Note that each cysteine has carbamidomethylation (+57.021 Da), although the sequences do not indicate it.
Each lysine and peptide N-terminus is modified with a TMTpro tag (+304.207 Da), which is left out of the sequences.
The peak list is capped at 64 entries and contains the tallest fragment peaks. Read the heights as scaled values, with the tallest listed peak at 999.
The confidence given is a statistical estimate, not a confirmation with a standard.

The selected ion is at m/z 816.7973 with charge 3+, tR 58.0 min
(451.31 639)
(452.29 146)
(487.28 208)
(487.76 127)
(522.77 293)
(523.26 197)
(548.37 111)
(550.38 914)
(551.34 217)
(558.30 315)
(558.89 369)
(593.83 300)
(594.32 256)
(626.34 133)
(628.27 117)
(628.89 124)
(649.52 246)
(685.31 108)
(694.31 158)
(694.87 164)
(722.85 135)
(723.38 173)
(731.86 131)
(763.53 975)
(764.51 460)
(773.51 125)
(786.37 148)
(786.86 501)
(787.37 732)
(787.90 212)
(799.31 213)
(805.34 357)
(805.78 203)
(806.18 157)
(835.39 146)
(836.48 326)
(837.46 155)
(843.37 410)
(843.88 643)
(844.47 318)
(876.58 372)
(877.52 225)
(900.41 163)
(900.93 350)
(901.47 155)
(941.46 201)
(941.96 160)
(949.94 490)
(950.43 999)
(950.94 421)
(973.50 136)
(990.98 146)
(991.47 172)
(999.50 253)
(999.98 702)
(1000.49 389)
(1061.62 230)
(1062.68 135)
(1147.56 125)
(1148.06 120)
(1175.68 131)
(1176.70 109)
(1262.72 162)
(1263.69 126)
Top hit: GYTPLHAAASNGQINVVK (prob. 99%)
PTMs: only the fixed ones
Calculated mass: 2447.3782 Da
Error: -3.3 ppm
Explained intensity: 59%
Cleavages seen: 15 of 17
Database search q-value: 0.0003
Taxon: Homo sapiens
Measured neutral mass: 2447.370 Da
Order not shown by the fragments: G1-T3
Interpreted peaks: 451.31 -> y1, 452.29 -> y1 M+1, 487.28 -> b6++, 522.77 -> b7++, 550.38 -> y2, 551.34 -> y2 M+1, 558.30 -> b8++, 593.83 -> b9++, 626.34 -> b3, 649.52 -> y3, 722.85 -> b12++, 723.38 -> b4, 763.53 -> y4, 764.51 -> y4 M+1, 787.37 -> b13++, 836.48 -> b5, 837.46 -> b5 M+1, 843.88 -> b14++, 876.58 -> y5, 877.52 -> y5 M+1, 900.93 -> b15++, 950.43 -> b16++, 973.50 -> b6, 999.98 -> b17++, 1061.62 -> y7, 1062.68 -> y7 M+1, 1175.68 -> y8, 1176.70 -> y8 M+1, 1262.72 -> y9, 1263.69 -> y9 M+1

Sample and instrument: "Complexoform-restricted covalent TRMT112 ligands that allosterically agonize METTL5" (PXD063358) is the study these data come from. The sample comes from Homo sapiens. Experimental condition: strain: Ramos; material: cells; extract: streptavidin enrichment of probe-labelled proteins (protein-directed ABPP); method: TMT multiplex, MS3, Orbitrap; multiplexed conditions: DMSO or competitors FWG-1A, FWG-1B, FWG-2A, FWG-2B (50 µM, 3 h) followed by alkyne probes FWG-3A, FWG-3B, FWG-4A, FWG-4B (10 µM, 1 h); fraction: 09. The enzyme used for digestion was trypsin. How were the ions fragmented? By CID. Fragment masses are of low resolution, good to about 0.5 m/z.